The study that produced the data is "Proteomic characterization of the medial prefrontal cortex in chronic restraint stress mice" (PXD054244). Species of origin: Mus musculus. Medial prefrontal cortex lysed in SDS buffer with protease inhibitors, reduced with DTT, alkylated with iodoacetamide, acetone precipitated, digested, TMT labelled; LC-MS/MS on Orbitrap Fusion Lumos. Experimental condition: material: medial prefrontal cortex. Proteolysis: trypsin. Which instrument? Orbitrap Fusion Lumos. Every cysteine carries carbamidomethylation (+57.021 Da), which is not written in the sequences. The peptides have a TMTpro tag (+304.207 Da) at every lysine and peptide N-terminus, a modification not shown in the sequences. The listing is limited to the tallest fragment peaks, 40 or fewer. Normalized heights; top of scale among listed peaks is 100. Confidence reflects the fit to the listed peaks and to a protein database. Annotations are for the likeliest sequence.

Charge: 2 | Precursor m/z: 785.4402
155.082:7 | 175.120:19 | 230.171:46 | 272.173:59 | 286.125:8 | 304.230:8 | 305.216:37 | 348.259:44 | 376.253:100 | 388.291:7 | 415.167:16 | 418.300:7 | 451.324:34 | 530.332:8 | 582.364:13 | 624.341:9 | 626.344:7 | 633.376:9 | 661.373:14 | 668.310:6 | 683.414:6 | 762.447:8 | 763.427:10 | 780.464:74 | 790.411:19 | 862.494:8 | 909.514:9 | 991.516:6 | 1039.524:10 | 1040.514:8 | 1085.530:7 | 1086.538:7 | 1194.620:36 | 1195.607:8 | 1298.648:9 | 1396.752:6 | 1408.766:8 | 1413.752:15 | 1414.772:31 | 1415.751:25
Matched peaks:
ion	m/z
int(PG)	155.082
int(PGM)	286.125
tag ion	305.216
a1	348.259
b1	376.253
int(PGME)	415.167
y1	451.324
b3	530.332
y2	582.364
a4	633.376
b4	661.373
y3	683.414
y4-H2O	762.447
y4-NH3	763.427
y4	780.464
b5	790.411
y5	909.514
y8	1194.620
Leading candidate: APGMEPTMK (confidence 0.99)
Modified residues: only the fixed ones; Elemental formula: C56[13C]14H118N12[15N]4O19S2; Theoretical neutral mass: 1568.8552 Da; Intensity explained: 59%; Bonds covered: 7 of 8; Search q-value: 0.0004; Source protein: CCR4-NOT transcription complex subunit 2 (Cnot2, Q8C5L3); Residues: 482-490; Protein's organism: Mus musculus